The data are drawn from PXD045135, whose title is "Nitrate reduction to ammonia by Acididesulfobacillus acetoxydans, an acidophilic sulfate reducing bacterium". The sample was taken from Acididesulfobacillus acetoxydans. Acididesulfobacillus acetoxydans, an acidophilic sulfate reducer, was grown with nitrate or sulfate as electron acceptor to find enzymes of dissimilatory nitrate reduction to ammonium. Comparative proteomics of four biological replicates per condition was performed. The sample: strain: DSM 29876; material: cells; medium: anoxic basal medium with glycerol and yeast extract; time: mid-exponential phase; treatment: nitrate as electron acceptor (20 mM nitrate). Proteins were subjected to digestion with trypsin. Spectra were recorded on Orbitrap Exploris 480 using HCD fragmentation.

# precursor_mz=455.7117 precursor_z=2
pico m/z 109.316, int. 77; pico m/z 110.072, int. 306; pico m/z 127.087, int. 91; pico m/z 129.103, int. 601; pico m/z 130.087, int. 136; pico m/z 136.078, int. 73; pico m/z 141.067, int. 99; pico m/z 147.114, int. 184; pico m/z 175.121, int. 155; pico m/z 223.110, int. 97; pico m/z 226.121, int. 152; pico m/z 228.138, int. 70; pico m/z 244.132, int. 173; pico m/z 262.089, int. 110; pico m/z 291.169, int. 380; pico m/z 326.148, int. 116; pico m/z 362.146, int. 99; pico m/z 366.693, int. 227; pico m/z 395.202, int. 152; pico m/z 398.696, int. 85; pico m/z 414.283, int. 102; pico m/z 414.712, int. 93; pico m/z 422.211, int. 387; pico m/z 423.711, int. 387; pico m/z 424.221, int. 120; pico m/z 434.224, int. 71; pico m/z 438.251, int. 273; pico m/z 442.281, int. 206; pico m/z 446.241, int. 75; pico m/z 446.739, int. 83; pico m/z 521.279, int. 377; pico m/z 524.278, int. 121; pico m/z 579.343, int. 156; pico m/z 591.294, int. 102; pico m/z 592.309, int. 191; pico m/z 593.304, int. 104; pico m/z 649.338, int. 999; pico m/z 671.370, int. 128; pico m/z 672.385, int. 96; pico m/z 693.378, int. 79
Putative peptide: GGM(+15.99)GAVMGSK (prob. 99%)
Precursor error: +4.4 ppm
Share of listed intensity explained: 56%
Bond coverage: 7 of 9
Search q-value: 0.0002
Protein's organism: Acididesulfobacillus acetoxydans
Observed mass: 909.409 Da
Residues whose order the peaks leave open: G8-S9
Ions assigned:
ion	m/z
y1	147.114
y3	291.169
y4	422.211
y5	521.279
y6	592.309
y7	649.338
y8++	398.696
b3	262.089
y1-H2O	129.103
y1-NH3	130.087
y8-CH4SO++	366.693
b5-CH4SO	326.148
precursor-CH4SO++	423.711
int(GAV)	228.138